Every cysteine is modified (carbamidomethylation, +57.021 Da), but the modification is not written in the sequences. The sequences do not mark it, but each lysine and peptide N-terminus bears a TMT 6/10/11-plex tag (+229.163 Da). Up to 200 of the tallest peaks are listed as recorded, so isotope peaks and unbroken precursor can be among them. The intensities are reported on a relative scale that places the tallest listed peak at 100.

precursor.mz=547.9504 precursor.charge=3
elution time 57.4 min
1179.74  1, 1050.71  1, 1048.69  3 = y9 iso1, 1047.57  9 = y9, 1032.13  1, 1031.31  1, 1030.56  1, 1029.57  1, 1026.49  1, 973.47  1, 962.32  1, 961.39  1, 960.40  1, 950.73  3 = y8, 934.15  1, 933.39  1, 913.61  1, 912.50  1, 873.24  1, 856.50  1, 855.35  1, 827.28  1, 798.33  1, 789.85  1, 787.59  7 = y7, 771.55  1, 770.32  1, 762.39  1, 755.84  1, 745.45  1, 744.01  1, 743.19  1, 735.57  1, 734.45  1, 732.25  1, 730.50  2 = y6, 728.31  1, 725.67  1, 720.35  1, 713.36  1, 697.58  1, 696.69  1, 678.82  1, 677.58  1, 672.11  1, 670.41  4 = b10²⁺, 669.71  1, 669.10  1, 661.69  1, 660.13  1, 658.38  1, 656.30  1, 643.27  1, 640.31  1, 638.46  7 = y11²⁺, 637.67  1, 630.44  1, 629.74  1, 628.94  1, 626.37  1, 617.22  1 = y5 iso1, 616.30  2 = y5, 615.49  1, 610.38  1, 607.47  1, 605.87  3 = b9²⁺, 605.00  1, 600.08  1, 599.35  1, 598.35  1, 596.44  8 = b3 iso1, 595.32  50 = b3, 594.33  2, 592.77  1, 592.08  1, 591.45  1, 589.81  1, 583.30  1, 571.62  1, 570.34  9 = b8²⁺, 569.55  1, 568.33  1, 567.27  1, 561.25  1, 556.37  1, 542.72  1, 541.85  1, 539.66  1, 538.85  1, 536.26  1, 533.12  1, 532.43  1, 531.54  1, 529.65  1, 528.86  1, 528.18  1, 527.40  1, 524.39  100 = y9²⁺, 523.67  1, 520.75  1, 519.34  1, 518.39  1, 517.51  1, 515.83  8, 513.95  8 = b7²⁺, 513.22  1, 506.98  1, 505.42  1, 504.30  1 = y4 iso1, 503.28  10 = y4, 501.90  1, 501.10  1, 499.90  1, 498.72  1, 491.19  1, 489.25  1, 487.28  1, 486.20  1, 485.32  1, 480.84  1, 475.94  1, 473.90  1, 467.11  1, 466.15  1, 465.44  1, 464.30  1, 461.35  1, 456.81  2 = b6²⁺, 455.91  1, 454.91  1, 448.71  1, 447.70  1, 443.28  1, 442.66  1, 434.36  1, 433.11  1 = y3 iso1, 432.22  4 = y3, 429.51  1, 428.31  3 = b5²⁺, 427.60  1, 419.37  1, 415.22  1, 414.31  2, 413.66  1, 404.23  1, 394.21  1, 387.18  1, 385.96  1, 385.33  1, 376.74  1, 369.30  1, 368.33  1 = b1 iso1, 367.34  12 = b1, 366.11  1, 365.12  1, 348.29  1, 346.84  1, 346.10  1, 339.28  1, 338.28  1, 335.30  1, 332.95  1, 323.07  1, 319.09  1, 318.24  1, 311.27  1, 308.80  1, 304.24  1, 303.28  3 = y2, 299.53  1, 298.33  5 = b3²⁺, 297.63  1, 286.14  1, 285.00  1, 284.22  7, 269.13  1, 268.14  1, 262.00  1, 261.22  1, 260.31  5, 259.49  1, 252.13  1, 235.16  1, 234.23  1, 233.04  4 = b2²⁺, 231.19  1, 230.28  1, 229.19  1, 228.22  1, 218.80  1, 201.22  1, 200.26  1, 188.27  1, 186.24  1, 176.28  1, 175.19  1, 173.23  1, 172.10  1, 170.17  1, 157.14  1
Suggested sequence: HPMPYGNLAEQR
Assignment confidence: 0.99
Modifications: only the fixed ones
Molecular formula: C69[13C]4H113N20[15N]O20S
Intensity explained: 81%
Backbone bonds with an ion: 10 of 11
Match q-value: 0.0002
Taxon: Paratrimastix pyriformis
Observed mass: 1640.829 Da

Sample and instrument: The specimen is from Paratrimastix pyriformis. Cleavage enzyme: trypsin. The peptide ions were fragmented by CID; the mass spectrometer was Orbitrap Fusion. Fragment tolerance: 0.5 m/z.